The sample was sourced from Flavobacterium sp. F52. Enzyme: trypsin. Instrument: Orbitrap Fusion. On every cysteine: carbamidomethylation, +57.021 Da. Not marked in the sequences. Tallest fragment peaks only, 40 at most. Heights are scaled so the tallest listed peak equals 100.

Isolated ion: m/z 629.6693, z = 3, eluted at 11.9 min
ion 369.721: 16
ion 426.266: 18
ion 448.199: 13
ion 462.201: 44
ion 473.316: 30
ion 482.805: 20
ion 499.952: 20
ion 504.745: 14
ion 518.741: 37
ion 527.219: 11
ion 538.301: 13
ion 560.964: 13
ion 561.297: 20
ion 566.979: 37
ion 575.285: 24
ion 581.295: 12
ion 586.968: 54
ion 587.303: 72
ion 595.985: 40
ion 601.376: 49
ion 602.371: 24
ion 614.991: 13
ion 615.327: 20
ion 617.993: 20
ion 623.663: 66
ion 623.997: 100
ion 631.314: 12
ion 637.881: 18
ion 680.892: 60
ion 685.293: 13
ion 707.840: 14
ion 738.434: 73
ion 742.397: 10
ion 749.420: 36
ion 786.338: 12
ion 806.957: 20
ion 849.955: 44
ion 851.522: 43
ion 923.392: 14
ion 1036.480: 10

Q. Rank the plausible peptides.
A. {"TSSNHSATHLLHQGLRK": 0.99}

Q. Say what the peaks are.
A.
473.32  y4
601.38  y5
738.43  y6
369.72  y6++
851.52  y7
426.27  y7++
482.81  y8++
680.89  y12++
749.42  y13++
849.96  y15++
566.98  y15+++
595.99  y16+++
527.22  b5
685.29  b7
786.34  b8
923.39  b9
462.20  b9++
1036.48  b10
518.74  b10++
575.29  b11++
707.84  b13++
623.66  parent-H2O+++
624.00  parent-NH3+++